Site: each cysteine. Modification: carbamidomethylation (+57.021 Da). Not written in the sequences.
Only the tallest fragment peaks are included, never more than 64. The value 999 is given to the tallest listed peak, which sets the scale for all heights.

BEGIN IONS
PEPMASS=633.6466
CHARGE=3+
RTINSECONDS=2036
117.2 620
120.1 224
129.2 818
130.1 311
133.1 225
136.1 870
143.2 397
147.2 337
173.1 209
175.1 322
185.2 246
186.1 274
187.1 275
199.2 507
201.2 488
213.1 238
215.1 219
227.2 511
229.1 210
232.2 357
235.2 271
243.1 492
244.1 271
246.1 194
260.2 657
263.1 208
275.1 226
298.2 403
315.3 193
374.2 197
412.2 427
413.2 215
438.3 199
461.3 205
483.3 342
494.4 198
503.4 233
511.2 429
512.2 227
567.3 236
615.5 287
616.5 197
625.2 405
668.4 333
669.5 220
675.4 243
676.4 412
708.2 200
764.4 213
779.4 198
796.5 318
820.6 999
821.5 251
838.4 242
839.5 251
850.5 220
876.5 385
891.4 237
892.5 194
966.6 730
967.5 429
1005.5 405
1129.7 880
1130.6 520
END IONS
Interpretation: VCPEANVYGIQTEYKK, probability 99%
Modified residues: only the fixed ones
Calculated mass: 1897.9244 Da
Precursor error: -3.4 ppm
Explained intensity: 36%
Backbone bonds with an ion: 9 of 15
Source protein: Metalloendopeptidase (A0A913Y8U3)
Residues: 329-344
Measured neutral mass: 1897.918 Da
Residues whose order the peaks leave open: V1-C2, P3-V7, G9-I10
Ions assigned: 820.6 [y14++], 1129.7 [y9], 136.1 [imm. Y], 129.2 [y1-H2O], 966.6 [y8], 260.2 [b2], 1130.6 [y9 13C], 967.5 [y8 13C], 232.2 [a2], 147.2 [y1], 668.4 [y5], 796.5 [y6], 567.3 [y4], 275.1 [y2], 438.3 [y3], 779.4 [y6-NH3]

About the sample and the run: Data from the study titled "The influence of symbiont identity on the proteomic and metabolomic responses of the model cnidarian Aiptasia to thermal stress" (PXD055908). Source organism: Exaiptasia diaphana. Experimental condition: material: host tissue fraction (symbionts removed). Digestion protease: trypsin. Measured on Orbitrap Fusion Lumos (HCD). MS2 resolution: low (0.5 m/z tolerance).